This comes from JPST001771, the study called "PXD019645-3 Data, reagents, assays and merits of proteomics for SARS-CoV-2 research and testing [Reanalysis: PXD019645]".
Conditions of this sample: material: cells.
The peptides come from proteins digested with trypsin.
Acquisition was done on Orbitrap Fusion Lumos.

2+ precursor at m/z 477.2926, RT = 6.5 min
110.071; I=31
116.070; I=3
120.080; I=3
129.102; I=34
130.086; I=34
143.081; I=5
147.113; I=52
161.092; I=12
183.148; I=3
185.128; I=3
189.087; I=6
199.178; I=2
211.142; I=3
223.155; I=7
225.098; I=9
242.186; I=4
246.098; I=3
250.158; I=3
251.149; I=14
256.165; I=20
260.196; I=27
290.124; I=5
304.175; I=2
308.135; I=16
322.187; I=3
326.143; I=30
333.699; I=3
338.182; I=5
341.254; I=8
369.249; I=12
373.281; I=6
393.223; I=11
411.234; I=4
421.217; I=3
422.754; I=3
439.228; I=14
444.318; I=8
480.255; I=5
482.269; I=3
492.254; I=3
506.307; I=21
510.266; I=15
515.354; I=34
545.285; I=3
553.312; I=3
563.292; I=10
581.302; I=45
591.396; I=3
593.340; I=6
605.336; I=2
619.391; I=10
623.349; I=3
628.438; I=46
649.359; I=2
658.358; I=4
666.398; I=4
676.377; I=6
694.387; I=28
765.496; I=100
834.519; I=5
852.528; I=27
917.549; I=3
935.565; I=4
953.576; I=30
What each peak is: y1 = 147.113; y2 = 260.196; y3 = 373.281; y4 = 444.318; y5 = 515.354; y6 = 628.438; y7 = 765.496; y8 = 852.528; b2 = 189.087; b3 = 326.143; b4 = 439.228; b5 = 510.266; b6 = 581.302; b7 = 694.387; y1-H2O = 129.102; y1-NH3 = 130.086; y2-H2O = 242.186; y8-H2O = 834.519; b3-H2O = 308.135; b4-H2O = 421.217; b5-H2O = 492.254; b6-H2O = 563.292; b7-H2O = 676.377; a2 = 161.092; a4 = 411.234; a5 = 482.269; a6 = 553.312; p = 953.576; internal-AA = 143.081; internal-LA = 185.128; internal-HL-CO = 223.155; internal-SH = 225.098; internal-HL = 251.149; internal-LAA = 256.165; internal-HLA = 322.187; internal-SHL = 338.182; internal-LAAL = 369.249; internal-HLAA = 393.223; Imm-H = 110.071
Match: TSHLAALLK
How sure: confident, 99%
Other possibilities: none found
Modifications: none
Precursor mass error: +0.1 ppm
Cleavages seen: 8 of 8
Measured neutral mass: 952.571 Da
Residues whose order the peaks leave open: none